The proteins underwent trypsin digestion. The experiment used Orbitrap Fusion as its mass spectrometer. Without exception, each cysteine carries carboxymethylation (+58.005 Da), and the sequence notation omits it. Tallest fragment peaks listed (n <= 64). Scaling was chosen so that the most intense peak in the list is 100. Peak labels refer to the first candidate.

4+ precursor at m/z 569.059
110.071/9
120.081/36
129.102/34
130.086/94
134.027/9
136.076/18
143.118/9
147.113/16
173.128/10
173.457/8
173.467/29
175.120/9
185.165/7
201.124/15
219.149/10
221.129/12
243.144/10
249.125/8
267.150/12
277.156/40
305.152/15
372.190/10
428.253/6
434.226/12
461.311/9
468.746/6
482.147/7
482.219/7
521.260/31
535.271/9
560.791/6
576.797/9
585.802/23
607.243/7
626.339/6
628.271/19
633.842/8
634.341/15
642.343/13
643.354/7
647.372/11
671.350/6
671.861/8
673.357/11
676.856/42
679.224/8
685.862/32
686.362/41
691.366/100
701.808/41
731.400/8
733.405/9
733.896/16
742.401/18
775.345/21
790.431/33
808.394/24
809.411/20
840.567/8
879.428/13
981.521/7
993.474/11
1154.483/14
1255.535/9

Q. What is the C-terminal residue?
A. That is lysine (K).

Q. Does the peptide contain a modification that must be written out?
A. No modification to report.

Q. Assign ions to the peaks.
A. 147.11 [y1 +K] | 434.23 [y4 +GTE] | 521.26 [y5 +S] | 634.34 [y6 +L] | 691.37 [y7 +G] | 790.43 [y8 +V] | 243.14 [b2 +NK] | 372.19 [b3 +E] | 535.27 [b9++] | 585.80 [b10++ +T] | 642.34 [b11++ +I] | 685.86 [b12++ +S] | 742.40 [b13++ +I] | 129.10 [y1-H2O] | 130.09 [y1-NH3] | 673.36 [y7-H2O] | 576.80 [b10-H2O++] | 676.86 [b12-H2O++] | 733.41 [b13-H2O++] | 733.90 [b13-NH3++] | 173.13 [IS-CO internal] | 201.12 [IS internal] | 136.08 [imm. Y] | 686.36 [b12++ iso1]

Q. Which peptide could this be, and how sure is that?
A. NKEPRPPSYTISIVGLSGTEK (99%)

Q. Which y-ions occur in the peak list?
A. y1, y4, y5, y6, y7 and y8.

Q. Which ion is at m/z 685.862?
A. What appears at m/z 685.862 is b12++, namely the first 12 residues (NKEPRPPSYTIS), charge 2+.

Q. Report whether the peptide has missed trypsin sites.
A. The sequence shows 1: after K2.

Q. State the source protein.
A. Rho GTPase-activating protein 5 (ARHGAP5, Q13017), residues 5 to 25.